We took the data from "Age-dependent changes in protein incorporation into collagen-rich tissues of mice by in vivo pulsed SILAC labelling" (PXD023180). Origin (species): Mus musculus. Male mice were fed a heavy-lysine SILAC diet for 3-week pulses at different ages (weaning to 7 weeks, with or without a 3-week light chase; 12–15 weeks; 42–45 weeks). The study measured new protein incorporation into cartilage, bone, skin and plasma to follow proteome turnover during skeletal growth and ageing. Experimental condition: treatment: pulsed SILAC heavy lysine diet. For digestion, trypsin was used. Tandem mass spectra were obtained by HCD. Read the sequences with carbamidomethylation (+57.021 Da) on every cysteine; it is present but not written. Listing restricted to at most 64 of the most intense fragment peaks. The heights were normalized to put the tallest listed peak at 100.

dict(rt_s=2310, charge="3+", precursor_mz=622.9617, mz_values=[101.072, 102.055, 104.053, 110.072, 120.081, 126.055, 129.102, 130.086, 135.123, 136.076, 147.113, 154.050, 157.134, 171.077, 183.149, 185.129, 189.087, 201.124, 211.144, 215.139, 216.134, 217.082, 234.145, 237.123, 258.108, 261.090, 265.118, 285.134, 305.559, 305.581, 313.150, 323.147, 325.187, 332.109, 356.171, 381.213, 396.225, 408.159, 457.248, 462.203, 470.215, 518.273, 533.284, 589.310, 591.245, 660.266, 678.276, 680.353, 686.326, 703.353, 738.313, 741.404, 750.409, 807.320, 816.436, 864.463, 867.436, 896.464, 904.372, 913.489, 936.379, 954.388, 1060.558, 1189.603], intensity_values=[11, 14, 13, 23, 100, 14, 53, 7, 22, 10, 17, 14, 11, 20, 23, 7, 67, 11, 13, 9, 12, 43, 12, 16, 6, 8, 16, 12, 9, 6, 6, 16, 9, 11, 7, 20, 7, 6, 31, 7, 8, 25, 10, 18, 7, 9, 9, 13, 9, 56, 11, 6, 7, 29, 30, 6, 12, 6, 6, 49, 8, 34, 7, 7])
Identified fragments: immonium F at 120.081 | a2 at 189.087 | y6 at 703.353 | y1-H2O at 129.102 | y8 at 913.489 | b2 at 217.082 | b8 at 954.388 | y8^2 at 457.248 | y7 at 816.436 | b7 at 807.320 | y4 at 518.273 | immonium H at 110.072 | int PL-CO at 183.149 | y3 at 381.213 | y5 at 589.310 | y1 at 147.113 | int NAH at 323.147 | b5-H2O^2 at 265.118 | immonium E at 102.055 | int PL at 211.144 | int PLNAHF at 680.353 | immonium M at 104.053 | y2 at 234.145 | y2-H2O at 216.134 | int HF at 285.134 | b3 at 332.109 | int PLNAH at 533.284 | b6-H2O at 660.266 | b6 at 678.276 | y6-NH3 at 686.326 | int PLN at 325.187 | int ME at 261.090 | int NAHF at 470.215 | b8-H2O at 936.379 | y10 at 1189.603 | y9 at 1060.558 | int DSKM at 462.203 | int AHF at 356.171 | y1-NH3 at 130.086 | int PLNA at 396.225 | y8-NH3 at 896.464 | int MEF at 408.159
Possible peptides: {"SEDSKMEFPLNAHFSK": "99%"}
Explained intensity: 79%
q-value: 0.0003
Source protein: Collagen alpha-3(VI) chain (Col6a3, E9PWQ3)
Residues: 1274-1289
Observed mass: 1865.863 Da
Stretches of unproven order: S1-E2, S4-M6